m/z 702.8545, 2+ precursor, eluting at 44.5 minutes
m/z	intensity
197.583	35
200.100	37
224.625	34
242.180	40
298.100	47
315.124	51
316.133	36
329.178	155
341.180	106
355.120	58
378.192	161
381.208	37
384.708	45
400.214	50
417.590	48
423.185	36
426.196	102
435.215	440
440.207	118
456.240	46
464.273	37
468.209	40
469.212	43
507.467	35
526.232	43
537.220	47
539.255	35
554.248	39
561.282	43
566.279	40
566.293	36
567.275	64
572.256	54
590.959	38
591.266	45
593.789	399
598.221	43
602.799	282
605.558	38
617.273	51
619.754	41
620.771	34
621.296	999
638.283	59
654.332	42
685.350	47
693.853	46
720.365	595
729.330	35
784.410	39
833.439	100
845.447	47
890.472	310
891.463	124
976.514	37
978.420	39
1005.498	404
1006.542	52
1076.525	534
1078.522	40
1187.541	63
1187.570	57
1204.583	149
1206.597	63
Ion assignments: -
Putative peptide: none found
Measured neutral mass: 1403.694 Da

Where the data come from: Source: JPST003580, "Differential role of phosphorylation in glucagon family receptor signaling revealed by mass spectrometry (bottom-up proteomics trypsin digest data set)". The sample was taken from Homo sapiens. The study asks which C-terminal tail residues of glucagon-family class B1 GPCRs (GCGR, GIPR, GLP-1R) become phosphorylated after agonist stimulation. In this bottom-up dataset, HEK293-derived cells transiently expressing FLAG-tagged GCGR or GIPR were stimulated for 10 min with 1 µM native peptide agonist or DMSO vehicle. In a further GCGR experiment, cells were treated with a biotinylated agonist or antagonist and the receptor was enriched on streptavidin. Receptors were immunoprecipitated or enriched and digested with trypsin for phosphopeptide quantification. Sample details: strain: FreeStyle 293-F; material: cells; treatment: GIP (1-42); dose: 1 µM; time: 10 min. Cleaved with trypsin.